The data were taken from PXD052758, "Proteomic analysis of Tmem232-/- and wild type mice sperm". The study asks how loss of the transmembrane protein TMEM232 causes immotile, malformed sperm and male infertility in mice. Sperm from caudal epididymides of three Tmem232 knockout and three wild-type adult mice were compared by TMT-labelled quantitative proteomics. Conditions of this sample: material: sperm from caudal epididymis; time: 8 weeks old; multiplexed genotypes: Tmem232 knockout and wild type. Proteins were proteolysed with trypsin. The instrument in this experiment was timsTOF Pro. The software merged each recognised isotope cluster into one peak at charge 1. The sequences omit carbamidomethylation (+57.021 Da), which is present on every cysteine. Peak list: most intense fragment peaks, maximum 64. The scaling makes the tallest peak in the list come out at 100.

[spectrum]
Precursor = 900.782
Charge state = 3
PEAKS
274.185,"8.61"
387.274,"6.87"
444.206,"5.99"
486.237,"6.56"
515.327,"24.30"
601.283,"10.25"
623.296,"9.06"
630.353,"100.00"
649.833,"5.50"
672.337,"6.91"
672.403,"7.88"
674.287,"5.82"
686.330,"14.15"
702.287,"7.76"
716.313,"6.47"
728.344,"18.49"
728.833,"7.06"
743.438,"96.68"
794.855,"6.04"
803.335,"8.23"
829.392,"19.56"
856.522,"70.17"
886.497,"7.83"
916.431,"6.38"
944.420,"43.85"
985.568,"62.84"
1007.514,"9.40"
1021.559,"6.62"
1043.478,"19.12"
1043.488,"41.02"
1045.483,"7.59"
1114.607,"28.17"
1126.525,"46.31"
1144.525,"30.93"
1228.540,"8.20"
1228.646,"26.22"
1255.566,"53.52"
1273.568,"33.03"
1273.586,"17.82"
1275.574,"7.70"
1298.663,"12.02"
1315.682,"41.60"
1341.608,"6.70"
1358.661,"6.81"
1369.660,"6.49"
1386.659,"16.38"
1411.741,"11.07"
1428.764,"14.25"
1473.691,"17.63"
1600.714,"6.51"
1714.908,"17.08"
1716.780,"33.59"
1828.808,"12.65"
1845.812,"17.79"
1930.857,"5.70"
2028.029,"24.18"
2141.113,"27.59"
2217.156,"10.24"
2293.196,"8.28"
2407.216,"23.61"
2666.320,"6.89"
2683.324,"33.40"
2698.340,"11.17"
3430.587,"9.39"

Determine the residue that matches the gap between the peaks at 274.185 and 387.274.
Peak-to-peak difference 113.089; matches leucine or isoleucine (L/I), residue mass 113.084.

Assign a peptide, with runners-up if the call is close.
LEDKDDLDVTELSNEQLLDQLVR (highly likely)

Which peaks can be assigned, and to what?
274.185 -> y2 | 387.274 -> y3 | 444.206 -> internal-ELSN | 515.327 -> y4 | 601.283 -> b5 | 630.353 -> y5 | 716.313 -> b6 | 728.344 -> b13-H2O++ | 728.833 -> b13-NH3++ | 743.438 -> y6 | 829.392 -> b7 | 856.522 -> y7 | 944.420 -> b8 | 1043.488 -> b9 | 1126.525 -> b10-H2O | 1144.525 -> b10 | 1255.566 -> b11-H2O | 1273.586 -> b11 | 1358.661 -> a12 | 1386.659 -> b12 | 1473.691 -> b13 | 1716.780 -> b15

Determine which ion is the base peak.
That's y5 at m/z 630.353, in other words the last 5 residues (DQLVR), charge 1+.

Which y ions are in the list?
y2, y3, y4, y5, y6 and y7.